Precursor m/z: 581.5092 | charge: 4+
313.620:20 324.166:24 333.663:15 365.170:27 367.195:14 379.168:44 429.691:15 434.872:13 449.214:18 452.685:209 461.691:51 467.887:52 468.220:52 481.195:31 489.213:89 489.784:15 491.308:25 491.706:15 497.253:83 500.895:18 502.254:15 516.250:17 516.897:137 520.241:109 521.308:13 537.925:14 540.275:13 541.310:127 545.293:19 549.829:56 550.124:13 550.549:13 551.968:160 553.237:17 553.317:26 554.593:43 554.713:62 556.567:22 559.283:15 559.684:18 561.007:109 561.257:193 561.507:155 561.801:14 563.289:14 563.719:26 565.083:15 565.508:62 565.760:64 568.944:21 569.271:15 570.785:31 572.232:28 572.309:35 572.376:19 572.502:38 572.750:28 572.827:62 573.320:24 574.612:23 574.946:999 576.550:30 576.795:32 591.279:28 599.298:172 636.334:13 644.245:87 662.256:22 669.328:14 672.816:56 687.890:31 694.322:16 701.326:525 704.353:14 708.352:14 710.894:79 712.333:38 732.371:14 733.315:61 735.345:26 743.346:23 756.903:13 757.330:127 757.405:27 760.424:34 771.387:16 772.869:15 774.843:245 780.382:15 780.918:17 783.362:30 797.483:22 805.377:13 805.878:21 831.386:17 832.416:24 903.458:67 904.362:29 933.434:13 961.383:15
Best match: EDRTC[+57.0215]IM[+15.9949]GM[+15.9949]GFPTDNQKKY
Confidence in the match: 90%
Close rivals: -
Chemical formula: C96H151N27O34S3
Precursor error: -0.1 ppm
Explained intensity: 39%
Backbone bonds with an ion: 7 of 18
Protein's organism: Chlamydomonas reinhardtii
Assignments: y12(2+) 701.326, y13(2+) 774.843, b7-H2O(2+) 452.685, y10(2+) 599.298, y13(3+) 516.897, b6-H2O 757.330, b5-H2O 644.245, y8(2+) 497.253, precursor-CH4SO(4+) iso1 565.760, precursor-CH4SO(4+) 565.508, b9-H2O(2+) 554.713, y11(2+) 672.816, y12(3+) iso1 468.220, y12(3+) 467.887, b7(2+) 461.691, b6-H2O(2+) 379.168, y14(3+) 554.593, b8-H2O(2+) 481.195, y9(2+) 570.785, b7-H2O 904.362, b9(2+) 563.719, b5 662.256, y14(2+) 831.386, b8-H2O 961.383, y12-CH4SO(2+) 669.328

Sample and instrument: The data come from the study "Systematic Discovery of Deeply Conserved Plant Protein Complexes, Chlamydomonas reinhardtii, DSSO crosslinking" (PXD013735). The biological material was derived from Chlamydomonas reinhardtii. Sample details: run type: fraction series; strain: UTEX 90; material: whole-cell native extract; treatment: DSSO crosslinking (0.5 mM, 1 hour); extract: size exclusion chromatography fraction of native extract; fraction: SEC fraction 16. For digestion, chymotrypsin was used. Instrument: Orbitrap Fusion Lumos (fragmentation by CID).